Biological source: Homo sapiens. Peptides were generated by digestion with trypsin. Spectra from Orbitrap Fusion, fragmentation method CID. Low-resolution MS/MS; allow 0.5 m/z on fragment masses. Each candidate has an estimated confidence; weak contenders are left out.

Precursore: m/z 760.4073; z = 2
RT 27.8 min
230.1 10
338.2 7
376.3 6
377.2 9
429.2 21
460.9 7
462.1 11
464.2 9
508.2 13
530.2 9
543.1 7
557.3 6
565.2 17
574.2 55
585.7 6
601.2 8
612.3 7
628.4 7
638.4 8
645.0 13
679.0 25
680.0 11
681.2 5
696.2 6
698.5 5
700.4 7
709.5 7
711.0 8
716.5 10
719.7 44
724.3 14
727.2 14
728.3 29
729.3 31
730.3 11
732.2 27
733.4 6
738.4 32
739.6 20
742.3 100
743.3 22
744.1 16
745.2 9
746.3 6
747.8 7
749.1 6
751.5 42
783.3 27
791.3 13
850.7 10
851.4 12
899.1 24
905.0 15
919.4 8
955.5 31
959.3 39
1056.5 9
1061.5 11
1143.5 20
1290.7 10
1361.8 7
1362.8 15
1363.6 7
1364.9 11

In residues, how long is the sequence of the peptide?
Number of residues: 11.

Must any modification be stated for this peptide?
Yes. Reportable: a TMT 6/10/11-plex tag on the N-terminus and acetylation on K9.

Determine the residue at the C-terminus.
Arginine, written R.

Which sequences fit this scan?
[TMT6plex]-FSTPEQAAK[Acetyl]NR - firm, 99%

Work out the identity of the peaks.
377.2 -> b1 | 464.2 -> b2 | 530.2 -> y4 | 565.2 -> b3 | 601.2 -> y5 | 729.3 -> y6 | 730.3 -> y6+i | 751.5 -> prec-H2O(2+) | 791.3 -> b5 | 919.4 -> b6 | 955.5 -> y8 | 1056.5 -> y9 | 1061.5 -> b8 | 1143.5 -> y10